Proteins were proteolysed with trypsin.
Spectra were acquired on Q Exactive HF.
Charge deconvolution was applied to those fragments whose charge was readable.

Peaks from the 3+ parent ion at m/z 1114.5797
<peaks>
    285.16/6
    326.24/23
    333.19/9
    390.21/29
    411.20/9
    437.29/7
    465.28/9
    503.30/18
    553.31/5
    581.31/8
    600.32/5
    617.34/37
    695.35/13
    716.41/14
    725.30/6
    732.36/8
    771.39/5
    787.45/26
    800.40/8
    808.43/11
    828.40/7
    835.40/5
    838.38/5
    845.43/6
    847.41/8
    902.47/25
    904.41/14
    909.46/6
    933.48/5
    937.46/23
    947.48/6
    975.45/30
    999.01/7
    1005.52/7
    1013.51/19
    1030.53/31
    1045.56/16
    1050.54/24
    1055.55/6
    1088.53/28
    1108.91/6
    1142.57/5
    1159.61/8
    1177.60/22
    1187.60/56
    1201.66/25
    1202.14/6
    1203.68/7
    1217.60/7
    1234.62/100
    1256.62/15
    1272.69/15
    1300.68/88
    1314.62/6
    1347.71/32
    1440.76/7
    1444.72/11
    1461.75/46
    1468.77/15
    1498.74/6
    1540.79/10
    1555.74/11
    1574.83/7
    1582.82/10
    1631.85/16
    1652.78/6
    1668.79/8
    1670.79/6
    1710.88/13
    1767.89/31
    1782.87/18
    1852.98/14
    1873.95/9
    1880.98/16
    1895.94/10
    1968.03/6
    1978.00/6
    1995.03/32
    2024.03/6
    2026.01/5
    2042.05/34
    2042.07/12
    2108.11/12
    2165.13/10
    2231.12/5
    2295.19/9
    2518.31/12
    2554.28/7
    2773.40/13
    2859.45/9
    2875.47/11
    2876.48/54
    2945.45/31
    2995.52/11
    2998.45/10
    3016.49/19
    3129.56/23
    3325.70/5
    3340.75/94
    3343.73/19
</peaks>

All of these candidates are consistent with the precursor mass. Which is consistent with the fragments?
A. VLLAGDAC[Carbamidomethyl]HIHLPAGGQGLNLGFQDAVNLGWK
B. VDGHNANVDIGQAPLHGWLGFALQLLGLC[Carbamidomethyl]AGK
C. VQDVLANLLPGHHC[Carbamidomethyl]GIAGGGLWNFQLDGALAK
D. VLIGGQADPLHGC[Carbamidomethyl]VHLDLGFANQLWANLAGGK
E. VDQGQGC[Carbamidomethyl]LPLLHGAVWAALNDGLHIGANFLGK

A. Matches among the b and y ions: 35 for A, 0 for B, 1 for C, 7 for D and 4 for E.

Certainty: 0.99
Explained peaks:
- int(GLN), 285.16
- b3, 326.24
- y2, 333.19
- y3, 390.21
- int(PAGGQ), 411.20
- y4, 503.30
- y5-NH3, 600.32
- y5, 617.34
- y6, 716.41
- y7, 787.45
- b8, 800.40
- y8, 902.47
- a9, 909.46
- b9, 937.46
- y9-NH3, 1013.51
- y9, 1030.53
- b10, 1050.54
- precursor-NH3^3, 1108.91
- a11, 1159.61
- y10, 1177.60
- b11, 1187.60
- y11-NH3, 1217.60
- y11, 1234.62
- a12, 1272.69
- b12, 1300.68
- y12, 1347.71
- y27^2, 1444.72
- y13, 1461.75
- b14, 1468.77
- y14, 1574.83
- b16, 1582.82
- y15, 1631.85
- b17, 1710.88
- b18, 1767.89
- a19, 1852.98
- y18, 1873.95
- b19, 1880.98
- b20-NH3, 1978.00
- b20, 1995.03
- y20-H2O, 2024.03
- y20, 2042.05
- b21, 2108.11
- b22, 2165.13
- y26, 2773.40
- y28, 2945.45
- y29, 3016.49
- y30, 3129.56